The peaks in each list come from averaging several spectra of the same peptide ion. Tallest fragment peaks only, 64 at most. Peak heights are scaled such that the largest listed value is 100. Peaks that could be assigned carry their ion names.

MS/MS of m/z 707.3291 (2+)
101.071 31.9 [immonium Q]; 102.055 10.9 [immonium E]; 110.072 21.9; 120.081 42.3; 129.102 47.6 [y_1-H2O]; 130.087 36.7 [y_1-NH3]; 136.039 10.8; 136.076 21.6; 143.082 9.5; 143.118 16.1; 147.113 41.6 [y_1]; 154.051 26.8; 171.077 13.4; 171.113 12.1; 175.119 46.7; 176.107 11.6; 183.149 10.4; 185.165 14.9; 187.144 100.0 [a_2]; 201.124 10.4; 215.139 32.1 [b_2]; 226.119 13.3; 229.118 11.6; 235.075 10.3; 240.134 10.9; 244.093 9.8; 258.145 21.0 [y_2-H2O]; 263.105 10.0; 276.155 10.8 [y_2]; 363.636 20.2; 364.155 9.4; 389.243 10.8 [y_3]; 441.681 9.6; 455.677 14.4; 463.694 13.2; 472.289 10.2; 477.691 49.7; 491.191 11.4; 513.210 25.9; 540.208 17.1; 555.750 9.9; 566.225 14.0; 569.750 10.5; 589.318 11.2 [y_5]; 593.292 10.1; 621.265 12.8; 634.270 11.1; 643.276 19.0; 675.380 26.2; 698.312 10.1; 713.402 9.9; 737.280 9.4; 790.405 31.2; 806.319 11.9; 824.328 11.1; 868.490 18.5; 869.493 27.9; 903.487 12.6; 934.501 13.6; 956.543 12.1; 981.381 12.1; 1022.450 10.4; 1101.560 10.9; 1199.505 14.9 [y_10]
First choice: TLTQEDVEALEK, carrying a potassium ion in place of a proton (+37.956 Da) at an undetermined site
Est. probability: 0.90
Other candidates: none in contention
Organism: Escherichia coli

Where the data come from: Taxonomy: Escherichia coli. Ions fragmented via HCD.